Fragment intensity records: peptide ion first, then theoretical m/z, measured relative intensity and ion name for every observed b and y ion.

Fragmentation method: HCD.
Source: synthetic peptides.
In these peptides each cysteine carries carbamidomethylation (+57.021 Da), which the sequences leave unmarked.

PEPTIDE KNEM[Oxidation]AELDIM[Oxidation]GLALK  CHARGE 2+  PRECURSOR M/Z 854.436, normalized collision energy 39
147.113,100.00 (y1);
243.145,15.60 (b2);
260.197,51.59 (y2);
331.234,56.98 (y3);
372.188,7.46 (b3);
444.318,9.29 (y4);
501.340,38.65 (y5);
590.260,8.22 (b5);
719.303,16.06 (b6);
761.459,7.71 (y7);
832.387,7.33 (b7);
947.414,51.40 (b8);
1060.498,18.66 (b9)

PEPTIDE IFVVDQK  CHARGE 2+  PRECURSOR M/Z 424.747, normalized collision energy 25
261.160,40.21 (b2);
275.171,16.20 (y2);
294.671,1.60 (y5++);
360.228,4.78 (b3);
368.205,2.68 (y6++);
390.198,12.27 (y3);
459.297,0.48 (b4);
489.267,24.95 (y4);
574.324,0.88 (b5);
588.335,100.00 (y5);
735.404,43.38 (y6)

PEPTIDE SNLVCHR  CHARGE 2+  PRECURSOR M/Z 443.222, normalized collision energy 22
175.119,12.29 (y1);
202.082,92.43 (b2);
286.142,3.09 (y4++);
312.178,13.54 (y2);
315.166,52.59 (b3);
342.684,51.12 (y5++);
399.706,24.37 (y6++);
414.235,10.63 (b4);
472.209,96.73 (y3);
571.277,100.00 (y4);
574.265,0.82 (b5);
684.361,55.76 (y5);
711.324,2.80 (b6);
798.404,1.32 (y6)